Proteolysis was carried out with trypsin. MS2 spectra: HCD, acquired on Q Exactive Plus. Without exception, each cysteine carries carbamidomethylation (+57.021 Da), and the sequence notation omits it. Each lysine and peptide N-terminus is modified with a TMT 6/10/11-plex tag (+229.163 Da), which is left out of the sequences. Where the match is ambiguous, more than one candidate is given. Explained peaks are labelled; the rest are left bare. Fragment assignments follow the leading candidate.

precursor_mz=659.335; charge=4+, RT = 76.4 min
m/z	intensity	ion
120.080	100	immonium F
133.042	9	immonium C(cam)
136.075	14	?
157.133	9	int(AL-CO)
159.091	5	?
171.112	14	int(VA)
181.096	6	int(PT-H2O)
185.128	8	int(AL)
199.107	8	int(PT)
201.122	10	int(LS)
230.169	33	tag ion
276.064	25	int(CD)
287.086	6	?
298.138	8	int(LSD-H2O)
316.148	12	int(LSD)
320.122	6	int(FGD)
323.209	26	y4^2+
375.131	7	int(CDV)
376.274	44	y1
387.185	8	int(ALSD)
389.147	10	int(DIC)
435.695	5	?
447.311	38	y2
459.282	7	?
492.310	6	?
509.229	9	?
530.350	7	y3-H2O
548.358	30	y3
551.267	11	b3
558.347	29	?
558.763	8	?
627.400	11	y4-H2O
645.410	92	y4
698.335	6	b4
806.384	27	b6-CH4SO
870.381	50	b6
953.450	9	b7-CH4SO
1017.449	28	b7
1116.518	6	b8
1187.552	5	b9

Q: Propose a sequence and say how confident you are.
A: M(ox)SSFGDFVALSDICDVPTAK
Confidence: near certain
Close rivals: none

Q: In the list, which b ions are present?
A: b3, b4, b6, b7, b8 and b9.

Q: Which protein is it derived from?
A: Bifunctional purine biosynthesis protein ATIC (Atic, Q9CWJ9), residues 312 to 331.

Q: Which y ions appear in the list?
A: y1, y2, y3 and y4.

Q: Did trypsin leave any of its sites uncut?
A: Count: 0.